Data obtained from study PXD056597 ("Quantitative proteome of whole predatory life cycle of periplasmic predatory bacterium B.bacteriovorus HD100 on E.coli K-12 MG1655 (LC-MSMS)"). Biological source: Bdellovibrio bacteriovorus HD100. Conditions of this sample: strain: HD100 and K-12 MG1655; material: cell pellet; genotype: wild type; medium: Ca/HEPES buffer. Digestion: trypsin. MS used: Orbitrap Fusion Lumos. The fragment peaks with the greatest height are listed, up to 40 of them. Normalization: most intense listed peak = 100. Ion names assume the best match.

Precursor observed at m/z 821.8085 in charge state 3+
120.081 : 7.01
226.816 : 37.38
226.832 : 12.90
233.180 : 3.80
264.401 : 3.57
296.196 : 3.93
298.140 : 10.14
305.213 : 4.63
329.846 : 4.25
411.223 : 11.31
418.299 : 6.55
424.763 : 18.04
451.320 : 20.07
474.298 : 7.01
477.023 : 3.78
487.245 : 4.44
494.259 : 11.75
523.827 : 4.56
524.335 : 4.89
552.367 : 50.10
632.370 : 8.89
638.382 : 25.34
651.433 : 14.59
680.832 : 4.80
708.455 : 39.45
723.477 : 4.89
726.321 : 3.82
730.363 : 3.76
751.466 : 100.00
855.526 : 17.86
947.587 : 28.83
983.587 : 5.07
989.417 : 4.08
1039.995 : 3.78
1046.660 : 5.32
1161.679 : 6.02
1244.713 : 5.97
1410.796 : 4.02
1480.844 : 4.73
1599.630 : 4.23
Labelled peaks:
- 120.081: immonium F
- 296.196: internal PVV
- 305.213: cleaved tag
- 411.223: internal PVVD
- 418.299: b1
- 451.320: y1
- 552.367: y2
- 638.382: b3
- 651.433: y3
- 708.455: y4
- 723.477: a4
- 751.466: b4
- 855.526: y5
- 947.587: b6
- 983.587: y6
- 1046.660: b7
- 1161.679: b8
- 1244.713: b9-18
- 1480.844: b11
Peptide: (+304.21)-LGYIPVVDTFAQFGVTK(+304.21) (almost certain, 99%)
Mods: a TMTpro tag on the N-terminus and a TMTpro tag on K17
Elemental formula: C105[13C]14H185N21[15N]4O30
Monoisotopic mass: 2462.4070 Da
Bond coverage: 12 of 16
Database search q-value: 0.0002
From protein: Transketolase-like pyrimidine-binding domain-containing protein (Bd3475, Q6MHR5)
Position in protein: 414-430
Species: Bdellovibrio bacteriovorus